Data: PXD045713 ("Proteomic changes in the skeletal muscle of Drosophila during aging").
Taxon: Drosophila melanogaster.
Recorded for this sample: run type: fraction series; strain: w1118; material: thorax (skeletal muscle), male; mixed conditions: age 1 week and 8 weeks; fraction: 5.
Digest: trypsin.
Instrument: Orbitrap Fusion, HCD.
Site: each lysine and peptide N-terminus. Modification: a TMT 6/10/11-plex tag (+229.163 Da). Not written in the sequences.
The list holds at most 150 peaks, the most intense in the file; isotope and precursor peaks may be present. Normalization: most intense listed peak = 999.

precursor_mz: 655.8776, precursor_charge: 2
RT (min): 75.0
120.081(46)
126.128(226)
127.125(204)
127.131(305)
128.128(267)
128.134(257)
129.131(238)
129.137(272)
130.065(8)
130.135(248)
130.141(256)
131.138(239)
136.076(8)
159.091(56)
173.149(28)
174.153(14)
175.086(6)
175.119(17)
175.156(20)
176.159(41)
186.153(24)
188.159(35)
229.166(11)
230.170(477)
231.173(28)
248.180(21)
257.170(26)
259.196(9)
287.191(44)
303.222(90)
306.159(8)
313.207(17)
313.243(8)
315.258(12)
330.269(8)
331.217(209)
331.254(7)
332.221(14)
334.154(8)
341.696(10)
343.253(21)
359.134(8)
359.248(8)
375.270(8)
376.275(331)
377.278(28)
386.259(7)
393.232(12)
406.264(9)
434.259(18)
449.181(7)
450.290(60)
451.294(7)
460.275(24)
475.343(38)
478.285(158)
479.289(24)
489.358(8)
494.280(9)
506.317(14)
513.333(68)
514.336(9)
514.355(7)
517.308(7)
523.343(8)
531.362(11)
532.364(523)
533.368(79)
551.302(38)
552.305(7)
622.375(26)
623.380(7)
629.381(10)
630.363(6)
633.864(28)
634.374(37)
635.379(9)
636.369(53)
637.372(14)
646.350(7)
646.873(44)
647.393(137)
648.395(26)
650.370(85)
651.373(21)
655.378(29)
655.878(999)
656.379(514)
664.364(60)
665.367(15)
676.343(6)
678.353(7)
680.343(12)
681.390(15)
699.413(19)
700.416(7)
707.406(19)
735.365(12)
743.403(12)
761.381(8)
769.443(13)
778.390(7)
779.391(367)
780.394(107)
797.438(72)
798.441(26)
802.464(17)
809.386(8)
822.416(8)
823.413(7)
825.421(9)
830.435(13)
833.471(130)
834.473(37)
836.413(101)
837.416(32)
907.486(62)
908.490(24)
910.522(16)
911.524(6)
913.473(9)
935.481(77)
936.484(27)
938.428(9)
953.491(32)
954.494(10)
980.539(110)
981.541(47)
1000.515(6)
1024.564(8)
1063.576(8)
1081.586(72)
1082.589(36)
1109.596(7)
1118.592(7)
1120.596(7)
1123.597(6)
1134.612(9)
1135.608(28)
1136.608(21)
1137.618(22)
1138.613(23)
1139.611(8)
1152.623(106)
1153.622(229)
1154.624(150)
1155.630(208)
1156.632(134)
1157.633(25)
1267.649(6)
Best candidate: TFWDGVK
ID confidence: 0.99
PTMs: only the fixed ones
Monoisotopic mass: 1309.7436 Da
Precursor mass error: -2.3 ppm
Backbone bonds with an ion: 6 of 6
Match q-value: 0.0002
From protein: Protein unc-13 homolog 4B (stac, Q9VBY8)
Protein positions: 441-447
Taxon: Drosophila melanogaster
Precursor neutral mass: 1309.741 Da
Residues the ladder does not order: none
Peaks accounted for: imm. F at 120.081, reporter at 126.128, reporter at 127.125, reporter at 127.131, reporter at 128.128, reporter at 128.134, reporter at 129.131, reporter at 129.137, reporter at 130.135, reporter at 130.141, reporter at 131.138, imm. W at 159.091, whole tag at 230.170, whole tag 13C at 231.173, a(1) at 303.222, internal FW-CO at 306.159, b(1) at 331.217, b(1) 13C at 332.221, internal FW at 334.154, internal WDG at 359.134, y(1)-NH3 at 359.248, y(1) at 376.275, y(1) 13C at 377.278, internal FWD at 449.181, a(2) at 450.290, a(2) 13C at 451.294, b(2)-H2O at 460.275, y(2) at 475.343, b(2) at 478.285, b(2) 13C at 479.289, y(3)-H2O at 514.355, y(3) at 532.364, y(3) 13C at 533.368, y(4)-H2O at 629.381, y(4)-NH3 at 630.363, a(3) at 636.369, a(3) 13C at 637.372, b(3)-H2O at 646.350, precursor-H2O++ at 646.873, y(4) at 647.393, y(4) 13C at 648.395, precursor++ at 655.878, precursor++ 13C at 656.379, b(3) at 664.364, b(3) 13C at 665.367, b(4)-H2O at 761.381, b(4) at 779.391, b(4) 13C at 780.394, y(5) at 833.471, y(5) 13C at 834.473, b(5) at 836.413, b(5) 13C at 837.416, a(6) at 907.486, a(6) 13C at 908.490, b(6) at 935.481, b(6) 13C at 936.484, y(6) at 980.539, y(6) 13C at 981.541